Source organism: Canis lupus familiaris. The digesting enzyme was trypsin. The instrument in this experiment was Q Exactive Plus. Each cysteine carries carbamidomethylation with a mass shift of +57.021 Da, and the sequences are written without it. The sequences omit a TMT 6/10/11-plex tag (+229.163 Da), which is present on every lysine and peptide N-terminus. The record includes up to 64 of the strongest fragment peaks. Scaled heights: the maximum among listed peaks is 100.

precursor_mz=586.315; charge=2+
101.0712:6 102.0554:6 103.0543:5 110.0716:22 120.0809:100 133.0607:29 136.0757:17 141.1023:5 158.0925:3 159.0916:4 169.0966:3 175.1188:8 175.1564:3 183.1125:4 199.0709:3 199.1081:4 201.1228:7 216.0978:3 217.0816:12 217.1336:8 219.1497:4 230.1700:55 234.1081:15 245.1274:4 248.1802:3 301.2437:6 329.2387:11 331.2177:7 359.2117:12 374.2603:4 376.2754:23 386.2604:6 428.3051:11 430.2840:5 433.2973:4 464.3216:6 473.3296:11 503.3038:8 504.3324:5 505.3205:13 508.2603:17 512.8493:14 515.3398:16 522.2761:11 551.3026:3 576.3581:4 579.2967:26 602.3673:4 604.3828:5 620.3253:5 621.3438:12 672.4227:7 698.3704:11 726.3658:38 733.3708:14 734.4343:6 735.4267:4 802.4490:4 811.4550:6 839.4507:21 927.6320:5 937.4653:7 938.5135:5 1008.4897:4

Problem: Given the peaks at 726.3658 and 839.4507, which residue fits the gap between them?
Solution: Gap of 113.0849 observed, consistent with residue mass 113.0841 for leucine or isoleucine (L/I).

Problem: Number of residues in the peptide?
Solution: Residues: 8.

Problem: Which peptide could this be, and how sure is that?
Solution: YDAFLVTN (confidence 0.99)

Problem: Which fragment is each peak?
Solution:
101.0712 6 none
102.0554 6 none
103.0543 5 none
110.0716 22 none
120.0809 100 immonium F
133.0607 29 y1
136.0757 17 immonium Y
141.1023 5 none
158.0925 3 none
159.0916 4 none
169.0966 3 none
175.1188 8 none
175.1564 3 none
183.1125 4 int. VT-18
199.0709 3 none
199.1081 4 none
201.1228 7 int. VT
216.0978 3 y2-18
217.0816 12 y2-17
217.1336 8 none
219.1497 4 none
230.1700 55 tag ion
234.1081 15 y2
245.1274 4 none
248.1802 3 none
301.2437 6 none
329.2387 11 none
331.2177 7 none
359.2117 12 none
374.2603 4 none
376.2754 23 none
386.2604 6 none
428.3051 11 none
430.2840 5 none
433.2973 4 none
464.3216 6 none
473.3296 11 none
503.3038 8 none
504.3324 5 none
505.3205 13 none
508.2603 17 b2
512.8493 14 none
515.3398 16 none
522.2761 11 none
551.3026 3 a3
576.3581 4 none
579.2967 26 b3
602.3673 4 none
604.3828 5 none
620.3253 5 none
621.3438 12 none
672.4227 7 none
698.3704 11 a4
726.3658 38 b4
733.3708 14 none
734.4343 6 none
735.4267 4 none
802.4490 4 none
811.4550 6 a5
839.4507 21 b5
927.6320 5 none
937.4653 7 none
938.5135 5 b6
1008.4897 4 none

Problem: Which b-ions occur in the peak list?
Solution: b2, b3, b4, b5 and b6.

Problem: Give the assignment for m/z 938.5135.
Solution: Identity of m/z 938.5135: b6 - the first 6 residues (YDAFLV), charge 1+.

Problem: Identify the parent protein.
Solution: Autotaxin (ENPP2, A0A8C0YTW1), residues 866 to 873.

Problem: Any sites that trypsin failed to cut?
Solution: It has none.